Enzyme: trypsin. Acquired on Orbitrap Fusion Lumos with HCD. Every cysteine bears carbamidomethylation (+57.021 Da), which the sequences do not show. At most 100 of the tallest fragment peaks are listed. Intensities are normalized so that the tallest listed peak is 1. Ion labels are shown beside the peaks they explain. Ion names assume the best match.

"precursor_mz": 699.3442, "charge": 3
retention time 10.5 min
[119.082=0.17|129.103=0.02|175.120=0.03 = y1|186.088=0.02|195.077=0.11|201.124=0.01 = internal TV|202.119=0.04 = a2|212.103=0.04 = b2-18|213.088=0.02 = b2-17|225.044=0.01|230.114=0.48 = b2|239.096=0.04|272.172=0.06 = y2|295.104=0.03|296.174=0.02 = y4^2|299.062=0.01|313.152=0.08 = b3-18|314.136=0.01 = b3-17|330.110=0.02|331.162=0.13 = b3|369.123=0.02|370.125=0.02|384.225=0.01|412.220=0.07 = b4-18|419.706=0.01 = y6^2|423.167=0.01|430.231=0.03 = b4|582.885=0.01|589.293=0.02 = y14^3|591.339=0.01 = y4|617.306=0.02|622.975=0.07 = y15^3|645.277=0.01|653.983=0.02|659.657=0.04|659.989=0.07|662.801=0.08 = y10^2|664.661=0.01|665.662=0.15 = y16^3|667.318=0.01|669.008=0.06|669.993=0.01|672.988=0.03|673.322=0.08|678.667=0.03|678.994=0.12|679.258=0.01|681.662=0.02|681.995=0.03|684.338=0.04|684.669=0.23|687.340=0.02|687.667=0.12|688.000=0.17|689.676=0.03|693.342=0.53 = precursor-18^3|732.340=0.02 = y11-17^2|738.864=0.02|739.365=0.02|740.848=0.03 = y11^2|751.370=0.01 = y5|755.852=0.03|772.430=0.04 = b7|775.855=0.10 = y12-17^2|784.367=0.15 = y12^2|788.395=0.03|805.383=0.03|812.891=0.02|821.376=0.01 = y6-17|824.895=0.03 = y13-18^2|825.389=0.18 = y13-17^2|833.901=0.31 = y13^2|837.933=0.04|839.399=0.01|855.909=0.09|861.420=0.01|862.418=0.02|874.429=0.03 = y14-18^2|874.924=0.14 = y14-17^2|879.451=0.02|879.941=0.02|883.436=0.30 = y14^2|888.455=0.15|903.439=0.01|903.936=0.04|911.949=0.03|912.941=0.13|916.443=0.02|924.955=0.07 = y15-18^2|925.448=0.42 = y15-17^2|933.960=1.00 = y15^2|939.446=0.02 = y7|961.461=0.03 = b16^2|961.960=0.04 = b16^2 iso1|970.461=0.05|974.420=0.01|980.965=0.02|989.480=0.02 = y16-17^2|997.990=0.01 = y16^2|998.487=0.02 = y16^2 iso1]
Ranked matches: {"TQTVVSRPCQTSCYRPR": "near certain"}
Formula: C85H142N30O28S2
Precursor error: +2.7 ppm
Matched intensity: 66%
Bonds covered: 13 of 16
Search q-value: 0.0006